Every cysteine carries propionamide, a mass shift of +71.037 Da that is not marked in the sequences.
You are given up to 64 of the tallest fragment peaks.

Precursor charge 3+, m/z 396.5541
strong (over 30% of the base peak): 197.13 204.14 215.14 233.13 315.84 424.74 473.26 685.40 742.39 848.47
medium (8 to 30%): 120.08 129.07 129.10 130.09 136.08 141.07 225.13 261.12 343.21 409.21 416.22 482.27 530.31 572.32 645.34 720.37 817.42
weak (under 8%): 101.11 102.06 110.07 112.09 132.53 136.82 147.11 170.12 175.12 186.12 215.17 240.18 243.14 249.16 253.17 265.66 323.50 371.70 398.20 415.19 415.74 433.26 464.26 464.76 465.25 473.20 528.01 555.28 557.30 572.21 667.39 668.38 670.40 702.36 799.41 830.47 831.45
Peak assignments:
mz,ion
147.11,y1 +K
204.14,y2 +G
416.22,y4 +PD
572.32,y5 +R
685.40,y6 +L
343.21,y6²⁺
848.47,y7 +Y
424.74,y7²⁺
473.26,y8²⁺ +P
315.84,y8³⁺
243.14,b2 +EI
129.10,y1-H2O
130.09,y1-NH3
186.12,y2-H2O
398.20,y4-H2O
667.39,y6-H2O
668.38,y6-NH3
415.74,y7-H2O²⁺
464.26,y8-H2O²⁺
225.13,b2-H2O
102.06,a1
215.14,a2
233.13,int PY-CO
261.12,int PY
433.26,int YLR
482.27,int LRPD
530.31,int PYLR
742.39,int PYLRPD
101.11,imm. K
112.09,imm. R-NH3
136.08,imm. Y
464.76,y8-H2O²⁺+i
Possible peptides: {"EIPYLRPDGK": 0.50, "ELPYLRPDGK": 0.50}
The sequence fits with Ile and with Leu.
Measured neutral mass: 1186.640 Da

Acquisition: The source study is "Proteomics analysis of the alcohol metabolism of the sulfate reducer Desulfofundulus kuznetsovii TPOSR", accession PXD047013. Taxon: Desulfofundulus sp. TPOSR. Sample details: strain: TPOSR (DSM 110707); genome: GCF_011393055.1; material: cells; treatment: lactate (20 mM) as electron donor; time: mid-exponential phase. The proteins were cleaved with trypsin. Data were collected with HCD fragmentation on Orbitrap Exploris 480.